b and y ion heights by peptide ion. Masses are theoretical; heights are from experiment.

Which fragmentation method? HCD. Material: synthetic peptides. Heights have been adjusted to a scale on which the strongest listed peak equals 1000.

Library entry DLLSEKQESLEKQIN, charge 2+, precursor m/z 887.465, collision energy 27
133.06(126) = y1; 229.12(470) = b2; 246.14(106) = y2; 342.20(278) = b3; 374.20(171) = y3; 429.23(105) = b4; 502.30(286) = y4; 515.76(10) = b9 2+
558.28(61) = b5; 608.83(69) = y10 2+; 631.34(119) = y5; 673.35(41) = y11 2+; 686.37(37) = b6; 700.87(42) = b12 2+; 716.87(169) = y12 2+; 744.43(46) = y6
764.90(1000) = b13 2+; 773.41(168) = y13 2+; 814.43(161) = b7; 821.44(865) = b14 2+; 829.95(146) = y14 2+; 831.46(125) = y7; 943.47(172) = b8; 960.50(78) = y8
1030.51(61) = b9; 1088.56(67) = y9; 1143.59(78) = b10; 1216.65(59) = y10; 1272.63(113) = b11; 1345.70(9) = y11; 1400.73(21) = b12

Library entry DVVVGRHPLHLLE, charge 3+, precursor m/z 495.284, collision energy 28
148.06(358) = y1; 215.10(385) = b2; 261.14(205) = y2; 314.17(125) = b3; 361.22(70) = y6 2+; 374.23(24) = y3; 382.21(29) = b7 2+; 413.24(10) = b4
430.74(7) = b8 2+; 487.28(27) = b9 2+; 511.29(61) = y4; 536.31(162) = y9 2+; 555.81(905) = b10 2+; 585.84(477) = y10 2+; 612.35(623) = b11 2+; 624.37(9) = y5
626.36(89) = b6; 635.37(1000) = y11 2+; 668.90(123) = b12 2+; 684.91(9) = y12 2+; 721.42(54) = y6; 763.42(74) = b7; 858.48(9) = y7; 973.56(48) = b9
1071.61(10) = y9

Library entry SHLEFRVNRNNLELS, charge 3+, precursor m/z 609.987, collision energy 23
106.05(89) = y1; 110.07(10) = immonium H; 219.13(125) = y2; 225.10(485) = b2; 338.18(104) = b3; 385.70(13) = b6 2+; 467.22(69) = b4; 575.30(472) = y5
681.37(165) = y11 2+; 740.89(54) = b12 2+; 745.89(221) = y12 2+; 802.43(1000) = y13 2+; 805.41(476) = b13 2+; 861.96(228) = b14 2+

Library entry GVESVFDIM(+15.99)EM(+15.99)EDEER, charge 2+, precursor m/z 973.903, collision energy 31
157.10(470) = b2; 175.12(153) = y1; 286.14(257) = b3; 304.16(207) = y2; 373.17(426) = b4; 433.20(275) = y3; 472.24(200) = b5; 548.23(199) = y4
607.24(104) = y9 2+; 619.31(44) = b6; 677.27(189) = y5; 734.34(43) = b7; 738.29(235) = y11 2+; 824.31(302) = y6; 847.42(37) = b8; 953.35(394) = y7
1100.39(837) = y8; 1213.47(403) = y9; 1328.50(815) = y10; 1475.57(1000) = y11; 1574.63(49) = y12; 1661.67(56) = y13

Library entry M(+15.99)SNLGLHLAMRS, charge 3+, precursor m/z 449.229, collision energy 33
106.05(159) = y1; 235.07(107) = b2; 262.15(31) = y2; 289.16(38) = y5 2+; 349.12(39) = b3; 357.69(896) = y6 2+; 393.19(187) = y3; 414.23(188) = y7 2+
442.74(744) = y8 2+; 462.20(21) = b4; 464.23(990) = y4; 499.28(387) = y9 2+; 556.31(136) = y10 2+; 577.31(1000) = y5; 599.82(119) = y11 2+; 632.31(31) = b6
714.37(431) = y6; 827.46(77) = y7; 884.48(272) = y8; 997.56(20) = y9